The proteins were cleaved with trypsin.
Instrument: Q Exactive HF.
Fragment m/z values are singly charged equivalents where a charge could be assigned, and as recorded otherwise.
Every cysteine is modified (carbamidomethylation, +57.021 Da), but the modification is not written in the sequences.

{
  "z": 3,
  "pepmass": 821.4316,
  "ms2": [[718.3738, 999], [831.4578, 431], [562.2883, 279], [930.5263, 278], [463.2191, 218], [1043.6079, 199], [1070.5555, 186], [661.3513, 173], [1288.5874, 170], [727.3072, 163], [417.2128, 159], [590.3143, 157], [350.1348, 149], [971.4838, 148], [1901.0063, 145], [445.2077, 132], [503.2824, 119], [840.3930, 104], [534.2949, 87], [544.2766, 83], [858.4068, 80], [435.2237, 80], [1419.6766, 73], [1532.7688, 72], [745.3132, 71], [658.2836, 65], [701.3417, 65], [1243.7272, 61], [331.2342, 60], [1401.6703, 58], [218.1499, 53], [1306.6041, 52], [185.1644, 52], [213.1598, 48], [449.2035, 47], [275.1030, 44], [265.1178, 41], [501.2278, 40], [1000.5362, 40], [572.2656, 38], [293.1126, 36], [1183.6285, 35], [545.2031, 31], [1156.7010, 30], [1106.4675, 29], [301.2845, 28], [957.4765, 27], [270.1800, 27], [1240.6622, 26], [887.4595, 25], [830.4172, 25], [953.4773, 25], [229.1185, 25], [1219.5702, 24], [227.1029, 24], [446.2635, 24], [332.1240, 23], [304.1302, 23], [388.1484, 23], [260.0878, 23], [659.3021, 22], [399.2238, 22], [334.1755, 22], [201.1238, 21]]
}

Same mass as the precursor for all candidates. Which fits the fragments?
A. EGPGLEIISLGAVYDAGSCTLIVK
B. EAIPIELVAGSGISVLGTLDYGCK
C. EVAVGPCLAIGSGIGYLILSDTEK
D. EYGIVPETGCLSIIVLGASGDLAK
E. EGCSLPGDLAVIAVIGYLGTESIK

The answer is D, EYGIVPETGCLSIIVLGASGDLAK.

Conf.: 99%
Annotation: y8 = 718.37; y9 = 831.46; b5 = 562.29; y10 = 930.53; b4 = 463.22; y11 = 1043.61; y7 = 661.35; b12-H2O = 1288.59; y6 = 590.31; b3 = 350.13; y19 = 1901.01; b4-H2O = 445.21; y5 = 503.28; a5 = 534.29; b5-H2O = 544.28; a4 = 435.22; b13 = 1419.68; b14 = 1532.77; internal-PETGCL = 658.28; y8-NH3 = 701.34; y13 = 1243.73; y3 = 331.23; b13-H2O = 1401.67; y2 = 218.15; b12 = 1306.60; internal-IV-CO = 185.16; internal-IV = 213.16; b2-H2O = 275.10; a2 = 265.12; y20++ = 1000.54; b2 = 293.11; internal-PETGC = 545.20; y12 = 1156.70; internal-GIV = 270.18; internal-DL = 229.12; b11 = 1219.57; internal-PE = 227.10; y4 = 446.26; b3-H2O = 332.12; internal-SGD = 260.09; internal-YGI = 334.18; y2-NH3 = 201.12